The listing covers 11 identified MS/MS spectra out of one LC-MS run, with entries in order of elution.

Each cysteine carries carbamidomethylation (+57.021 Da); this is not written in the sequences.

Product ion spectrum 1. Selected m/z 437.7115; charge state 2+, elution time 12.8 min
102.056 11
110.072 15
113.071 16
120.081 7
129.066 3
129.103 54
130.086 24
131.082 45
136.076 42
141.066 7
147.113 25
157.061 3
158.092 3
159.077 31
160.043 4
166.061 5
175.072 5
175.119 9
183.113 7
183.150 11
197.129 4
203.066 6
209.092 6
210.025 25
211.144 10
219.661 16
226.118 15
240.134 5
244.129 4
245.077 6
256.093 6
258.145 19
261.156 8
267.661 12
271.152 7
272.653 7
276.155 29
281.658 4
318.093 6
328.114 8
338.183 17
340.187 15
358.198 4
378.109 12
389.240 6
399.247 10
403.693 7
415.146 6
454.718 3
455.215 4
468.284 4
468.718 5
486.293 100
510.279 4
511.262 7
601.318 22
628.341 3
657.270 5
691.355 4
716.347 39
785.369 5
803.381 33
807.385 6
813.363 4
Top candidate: ASDDPIEK (confident)
Elemental formula: C36H59N9O16
Theoretical neutral mass: 873.4080 Da
Precursor error: +0.5 ppm
Taxon: Homo sapiens
Cleavage: one end was not made by the enzyme
Peak annotations: 147.113 y1; 276.155 y2; 389.240 y3; 486.293 y4; 601.318 y5; 716.347 y6; 803.381 y7; 159.077 b2; 129.103 y1-H2O; 130.086 y1-NH3; 258.145 y2-H2O; 468.284 y4-H2O; 785.369 y7-H2O; 141.066 b2-H2O; 256.093 b3-H2O; 131.082 a2; 175.072 int SD-CO; 183.150 int PI-CO; 203.066 int SD; 211.144 int PI; 318.093 int SDD; 328.114 int DDP; 340.187 int PIE; 415.146 int SDDP; 455.215 int DPIE; 102.056 imm E

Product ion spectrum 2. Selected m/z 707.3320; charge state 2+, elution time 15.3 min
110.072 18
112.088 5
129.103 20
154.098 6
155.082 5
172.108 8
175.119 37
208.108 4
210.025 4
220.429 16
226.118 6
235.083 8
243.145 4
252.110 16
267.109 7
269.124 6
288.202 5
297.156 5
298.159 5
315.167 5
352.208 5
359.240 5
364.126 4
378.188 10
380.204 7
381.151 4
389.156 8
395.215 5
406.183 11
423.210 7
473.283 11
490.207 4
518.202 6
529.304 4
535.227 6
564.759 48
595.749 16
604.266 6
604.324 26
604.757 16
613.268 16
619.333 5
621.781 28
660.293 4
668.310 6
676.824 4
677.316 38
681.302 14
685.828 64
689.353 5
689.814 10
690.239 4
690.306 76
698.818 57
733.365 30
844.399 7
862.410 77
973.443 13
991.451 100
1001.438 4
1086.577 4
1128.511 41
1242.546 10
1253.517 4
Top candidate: [Carbamyl]-KNHEEEMNALR (probable) or K[Carbamyl]NHEEEMNALR (unlikely)
The site of the modification is ambiguous.
Elemental formula: C56H92N20O21S
Theoretical neutral mass: 1412.6467 Da
Precursor error: +2.0 ppm
Peak annotations, assuming the first: 175.119 y1; 288.202 y2; 359.240 y3; 473.283 y4; 604.324 y5; 733.365 y6; 862.410 y7; 991.451 y8; 1128.511 y9; 564.759 y9 2+; 1242.546 y10; 621.781 y10 2+; 172.108 b1; 423.210 b3; 681.302 b5; 844.399 y7-H2O; 973.443 y8-H2O; 613.268 y10-NH3 2+; 269.124 b2-NH3; 406.183 b3-NH3; 535.227 b4-NH3; 395.215 a3; 698.818 parent-NH3 2+; 252.110 int NH; 267.109 int HE; 381.151 int NHE; 110.072 imm H; 112.088 imm R-NH3

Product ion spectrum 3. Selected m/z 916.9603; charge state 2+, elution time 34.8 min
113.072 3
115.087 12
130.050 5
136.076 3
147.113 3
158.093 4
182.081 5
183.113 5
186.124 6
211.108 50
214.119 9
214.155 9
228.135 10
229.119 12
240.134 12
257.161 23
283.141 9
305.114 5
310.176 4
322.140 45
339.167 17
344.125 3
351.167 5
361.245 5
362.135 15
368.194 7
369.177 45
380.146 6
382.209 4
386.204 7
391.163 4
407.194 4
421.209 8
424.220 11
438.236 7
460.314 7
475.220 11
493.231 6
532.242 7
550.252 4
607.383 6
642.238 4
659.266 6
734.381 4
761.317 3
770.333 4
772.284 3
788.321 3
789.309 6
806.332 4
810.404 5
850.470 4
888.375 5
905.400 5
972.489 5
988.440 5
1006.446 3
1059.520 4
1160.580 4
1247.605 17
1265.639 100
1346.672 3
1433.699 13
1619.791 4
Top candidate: NVSVSVSTSHTTISGGGSR (probable)
Elemental formula: C73H125N25O30
Theoretical neutral mass: 1831.9024 Da
Precursor error: +2.0 ppm
Taxon: Homo sapiens
Cleavage: one end was not made by the enzyme
Peak annotations: 734.381 y8; 972.489 y10; 1059.520 y11; 1160.580 y12; 1247.605 y13; 1346.672 y14; 1433.699 y15; 1619.791 y17; 810.404 y17 2+; 214.119 b2; 158.093 y1-NH3; 283.141 b3-H2O; 382.209 b4-H2O; 186.124 a2

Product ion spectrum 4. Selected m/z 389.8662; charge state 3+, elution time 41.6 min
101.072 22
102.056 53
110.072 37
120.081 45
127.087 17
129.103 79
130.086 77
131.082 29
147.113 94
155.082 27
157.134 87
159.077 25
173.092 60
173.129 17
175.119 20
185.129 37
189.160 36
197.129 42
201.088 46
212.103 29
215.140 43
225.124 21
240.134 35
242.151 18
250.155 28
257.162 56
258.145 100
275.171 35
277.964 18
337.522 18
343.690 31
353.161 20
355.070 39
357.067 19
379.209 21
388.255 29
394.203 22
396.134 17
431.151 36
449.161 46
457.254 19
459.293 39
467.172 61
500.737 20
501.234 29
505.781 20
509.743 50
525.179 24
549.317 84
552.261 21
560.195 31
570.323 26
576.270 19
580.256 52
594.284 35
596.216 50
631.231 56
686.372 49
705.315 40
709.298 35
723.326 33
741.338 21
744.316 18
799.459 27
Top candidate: LAELEEALQK and an aluminium ion in place of three protons (+23.958 Da), position not fixed by the fragments (probable)
Taxon: Homo sapiens
Peak annotations: 147.113 y1; 275.171 y2; 388.255 y3; 459.293 y4; 741.338 y6; 185.129 b2; 709.298 b6; 129.103 y1-H2O; 130.086 y1-NH3; 257.162 y2-H2O; 258.145 y2-NH3; 594.284 y5-H2O; 723.326 y6-H2O; 157.134 a2; 396.134 int LEE[Cation:Al]; 467.172 int LEE[Cation:Al]A; 525.179 int ELEE[Cation:Al]; 101.072 imm Q; 102.056 imm E

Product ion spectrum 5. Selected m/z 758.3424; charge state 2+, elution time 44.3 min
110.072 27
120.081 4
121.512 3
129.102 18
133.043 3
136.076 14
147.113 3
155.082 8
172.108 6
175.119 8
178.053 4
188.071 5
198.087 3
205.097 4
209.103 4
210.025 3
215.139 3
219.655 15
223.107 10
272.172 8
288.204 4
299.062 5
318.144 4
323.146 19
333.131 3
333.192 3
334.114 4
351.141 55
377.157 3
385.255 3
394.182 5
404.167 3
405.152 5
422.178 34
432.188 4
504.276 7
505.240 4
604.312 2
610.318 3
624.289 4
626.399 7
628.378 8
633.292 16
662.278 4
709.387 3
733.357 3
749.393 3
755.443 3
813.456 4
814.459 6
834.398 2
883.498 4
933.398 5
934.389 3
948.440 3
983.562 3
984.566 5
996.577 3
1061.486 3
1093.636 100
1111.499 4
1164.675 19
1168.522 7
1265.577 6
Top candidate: YSPGYNTEVGDKW (confident)
Elemental formula: C69H94N16O23
Theoretical neutral mass: 1514.6678 Da
Precursor error: +1.6 ppm
Taxon: Homo sapiens
Cleavage: one end was not made by the enzyme
Peak annotations: 205.097 y1; 333.192 y2; 505.240 y4; 604.312 y5; 733.357 y6; 834.398 y7; 948.440 y8; 1111.499 y9; 1168.522 y10; 1265.577 y11; 633.292 y11 2+; 624.289 y11-H2O 2+; 223.107 a2; 136.076 imm Y

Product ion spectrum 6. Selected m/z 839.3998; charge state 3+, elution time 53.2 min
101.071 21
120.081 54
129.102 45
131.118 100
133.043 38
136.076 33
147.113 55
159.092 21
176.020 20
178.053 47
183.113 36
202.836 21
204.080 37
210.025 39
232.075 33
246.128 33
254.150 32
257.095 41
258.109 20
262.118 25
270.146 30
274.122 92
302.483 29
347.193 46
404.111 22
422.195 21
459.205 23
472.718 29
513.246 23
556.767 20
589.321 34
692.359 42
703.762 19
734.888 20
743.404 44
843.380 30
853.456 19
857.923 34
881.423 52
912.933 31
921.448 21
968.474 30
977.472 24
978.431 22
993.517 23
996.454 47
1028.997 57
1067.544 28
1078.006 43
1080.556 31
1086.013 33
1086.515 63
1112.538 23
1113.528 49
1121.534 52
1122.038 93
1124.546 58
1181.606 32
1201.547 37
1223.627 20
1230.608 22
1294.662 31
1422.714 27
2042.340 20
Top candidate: ICANSQQYQQAVKDYELEAEK via the M+1 peak (confident)
Elemental formula: C107H167N29O39S
Theoretical neutral mass: 2514.1697 Da
Taxon: Homo sapiens
Peak annotations: 147.113 y1; 347.193 y3; 589.321 y5; 881.423 y7; 996.454 y8; 1124.546 y9; 1223.627 y10; 1294.662 y11; 1422.714 y12; 921.448 y15 2+; 1028.997 y17 2+; 1086.013 y18 2+; 1121.534 y19 2+; 1201.547 y20 2+; 274.122 b2; 459.205 b4; 129.102 y1-H2O; 978.431 y8-H2O; 912.933 y15-NH3 2+; 1112.538 y19-H2O 2+; 246.128 a2; 101.071 imm Q; 133.043 imm C(cam); 136.076 imm Y; 1086.515 y18 2+ isotope; 1122.038 y19 2+ isotope

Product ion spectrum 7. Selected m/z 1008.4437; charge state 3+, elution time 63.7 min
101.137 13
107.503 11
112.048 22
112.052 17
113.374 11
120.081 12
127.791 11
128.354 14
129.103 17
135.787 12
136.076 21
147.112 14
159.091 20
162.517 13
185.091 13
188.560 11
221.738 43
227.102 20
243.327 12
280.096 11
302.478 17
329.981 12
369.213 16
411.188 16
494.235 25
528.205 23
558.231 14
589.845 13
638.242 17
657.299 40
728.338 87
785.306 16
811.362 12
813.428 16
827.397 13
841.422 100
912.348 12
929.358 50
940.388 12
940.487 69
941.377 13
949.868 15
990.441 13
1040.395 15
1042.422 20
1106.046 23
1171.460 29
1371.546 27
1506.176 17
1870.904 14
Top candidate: AVHDAYAIVPSPEWDAENQGSFCNGCK via the M+1 peak (probable)
Elemental formula: C130H188N36O44S2
Theoretical neutral mass: 3021.3022 Da
Taxon: Homo sapiens
Peak annotations: 147.112 y1; 638.242 y5; 785.306 y6; 929.358 y8; 1171.460 y10; 1371.546 y12; 949.868 y16 2+; 494.235 b5; 657.299 b6; 728.338 b7; 841.422 b8; 940.487 b9; 129.103 y1-H2O; 1040.395 y9-NH3; 813.428 a8; 185.091 int PS; 227.102 int PE; 411.188 int PSPE; 528.205 int PEWD; 120.081 imm F; 136.076 imm Y; 159.091 imm W

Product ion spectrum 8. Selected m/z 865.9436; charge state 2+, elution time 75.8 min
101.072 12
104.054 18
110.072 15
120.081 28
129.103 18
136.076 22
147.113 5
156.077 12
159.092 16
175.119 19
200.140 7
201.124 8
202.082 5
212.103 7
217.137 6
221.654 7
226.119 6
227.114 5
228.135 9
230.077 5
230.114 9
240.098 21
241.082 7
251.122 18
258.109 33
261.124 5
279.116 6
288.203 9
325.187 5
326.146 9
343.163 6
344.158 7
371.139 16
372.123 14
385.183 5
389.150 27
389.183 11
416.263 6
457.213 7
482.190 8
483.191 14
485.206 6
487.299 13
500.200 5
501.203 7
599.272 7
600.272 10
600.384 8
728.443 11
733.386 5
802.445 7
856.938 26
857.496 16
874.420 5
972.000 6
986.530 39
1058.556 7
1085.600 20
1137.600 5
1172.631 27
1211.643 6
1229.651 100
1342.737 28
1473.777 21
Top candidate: QEMIGSVEEQLAQLR (confident)
Elemental formula: C72H123N21O26S
Theoretical neutral mass: 1729.8669 Da
Precursor error: +3.3 ppm
Taxon: Homo sapiens
Cleavage: one end was not made by the enzyme
Peak annotations: 175.119 y1; 288.203 y2; 416.263 y3; 487.299 y4; 600.384 y5; 728.443 y6; 986.530 y8; 1085.600 y9; 1172.631 y10; 1229.651 y11; 1342.737 y12; 1473.777 y13; 258.109 b2; 389.150 b3; 1211.643 y11-H2O; 240.098 b2-H2O; 241.082 b2-NH3; 371.139 b3-H2O; 372.123 b3-NH3; 485.206 b4-NH3; 101.072 a1; 230.114 a2; 856.938 parent-H2O 2+; 104.054 imm M

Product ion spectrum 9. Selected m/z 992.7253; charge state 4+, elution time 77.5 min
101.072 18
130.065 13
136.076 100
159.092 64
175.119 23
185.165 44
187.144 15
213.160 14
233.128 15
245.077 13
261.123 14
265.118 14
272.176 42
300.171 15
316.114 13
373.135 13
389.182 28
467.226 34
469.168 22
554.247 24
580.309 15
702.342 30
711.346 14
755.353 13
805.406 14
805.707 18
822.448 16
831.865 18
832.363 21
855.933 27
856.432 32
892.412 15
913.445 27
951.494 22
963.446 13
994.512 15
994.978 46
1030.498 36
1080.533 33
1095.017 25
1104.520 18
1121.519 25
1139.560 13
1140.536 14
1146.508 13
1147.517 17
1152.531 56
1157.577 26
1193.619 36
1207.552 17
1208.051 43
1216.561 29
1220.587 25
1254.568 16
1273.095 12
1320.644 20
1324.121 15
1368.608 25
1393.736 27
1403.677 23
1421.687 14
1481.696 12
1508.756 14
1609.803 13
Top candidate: WIQSGHIATYYTIQDEAYDTTDSLLEENKIYER via the M+2 peak (confident)
Elemental formula: C177H261N43O61
Theoretical neutral mass: 3964.8643 Da
Taxon: Homo sapiens
Peak annotations: 175.119 y1; 467.226 y3; 580.309 y4; 822.448 y6; 951.494 y7; 1080.533 y8; 1193.619 y9; 1393.736 y11; 1508.756 y12; 1609.803 y13; 805.406 y13 2+; 855.933 y14 2+; 913.445 y15 2+; 994.978 y16 2+; 1030.498 y17 2+; 1095.017 y18 2+; 1152.531 y19 2+; 1216.561 y20 2+; 1273.095 y21 2+; 300.171 b2; 994.512 b9; 1157.577 b10; 1320.644 b11; 1421.687 b12; 711.346 b12 2+; 1207.552 y20-H2O 2+; 1208.051 y20-NH3 2+; 1139.560 b10-H2O; 1403.677 b12-H2O; 702.342 b12-H2O 2+; 272.176 a2; 245.077 int DE; 265.118 int TY; 316.114 int DEA; 373.135 int QDE; 101.072 imm Q; 136.076 imm Y; 159.092 imm W; 856.432 y14 2+ isotope

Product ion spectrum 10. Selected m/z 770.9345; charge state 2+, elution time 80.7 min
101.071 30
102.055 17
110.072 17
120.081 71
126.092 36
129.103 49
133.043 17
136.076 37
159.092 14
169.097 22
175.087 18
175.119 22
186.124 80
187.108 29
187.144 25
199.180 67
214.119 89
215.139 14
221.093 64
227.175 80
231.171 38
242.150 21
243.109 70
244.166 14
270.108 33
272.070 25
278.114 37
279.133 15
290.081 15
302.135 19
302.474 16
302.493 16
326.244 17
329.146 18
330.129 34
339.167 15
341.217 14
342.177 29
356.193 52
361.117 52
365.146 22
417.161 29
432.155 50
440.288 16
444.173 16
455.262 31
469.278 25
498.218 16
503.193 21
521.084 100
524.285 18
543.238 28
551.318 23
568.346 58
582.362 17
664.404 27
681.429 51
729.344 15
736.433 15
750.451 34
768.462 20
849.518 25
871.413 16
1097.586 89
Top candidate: ILVNQLSVDDVNVL (confident)
Elemental formula: C68H117N17O23
Theoretical neutral mass: 1539.8508 Da
Precursor error: +2.4 ppm
Taxon: Homo sapiens
Cleavage: one end was not made by the enzyme
Peak annotations: 231.171 y2; 227.175 b2; 326.244 b3; 440.288 b4; 568.346 b5; 681.429 b6; 768.462 b7; 1097.586 b10; 551.318 b5-NH3; 664.404 b6-NH3; 750.451 b7-H2O; 849.518 b8-H2O; 199.180 a2; 302.135 int SVD; 329.146 int DVN; 330.129 int VDD; 342.177 int VNQ; 356.193 int NQL; 417.161 int SVDD; 444.173 int DDVN; 455.262 int LVNQ; 101.071 imm Q

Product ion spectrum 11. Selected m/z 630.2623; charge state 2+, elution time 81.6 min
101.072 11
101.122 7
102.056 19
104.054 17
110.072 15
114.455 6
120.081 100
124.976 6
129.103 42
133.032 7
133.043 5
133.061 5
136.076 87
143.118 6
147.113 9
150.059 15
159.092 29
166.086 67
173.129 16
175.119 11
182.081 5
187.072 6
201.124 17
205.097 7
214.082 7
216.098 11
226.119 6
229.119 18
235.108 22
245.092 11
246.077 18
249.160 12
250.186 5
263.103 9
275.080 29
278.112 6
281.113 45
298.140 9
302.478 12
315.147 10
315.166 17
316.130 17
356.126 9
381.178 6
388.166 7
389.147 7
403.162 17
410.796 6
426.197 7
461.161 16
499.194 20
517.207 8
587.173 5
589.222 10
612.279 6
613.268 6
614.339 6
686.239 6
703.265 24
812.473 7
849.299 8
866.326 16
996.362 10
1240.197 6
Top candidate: NCWQNYLDF (confident)
Elemental formula: C57H74N14O17S
Theoretical neutral mass: 1258.5077 Da
Precursor error: +1.9 ppm
Taxon: Homo sapiens
Cleavage: one end was not made by the enzyme
Peak annotations: 166.086 y1; 281.113 y2; 275.080 b2; 461.161 b3; 589.222 b4; 703.265 b5; 866.326 b6; 263.103 y2-H2O; 686.239 b5-NH3; 849.299 b6-NH3; 201.124 int LD-CO; 229.119 int LD; 278.112 int NY; 315.147 int WQ; 101.072 imm Q; 120.081 imm F; 133.043 imm C(cam); 136.076 imm Y; 159.092 imm W

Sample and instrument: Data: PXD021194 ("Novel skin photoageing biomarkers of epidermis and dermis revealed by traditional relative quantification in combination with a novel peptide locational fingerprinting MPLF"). The sample analysed here came from Homo sapiens. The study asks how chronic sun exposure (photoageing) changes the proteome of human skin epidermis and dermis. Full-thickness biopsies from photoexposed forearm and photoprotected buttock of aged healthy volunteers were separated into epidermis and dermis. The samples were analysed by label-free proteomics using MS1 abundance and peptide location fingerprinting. Sample details: material: skin epidermis. Enzyme: trypsin. Instrument: Q Exactive; fragmentation: HCD.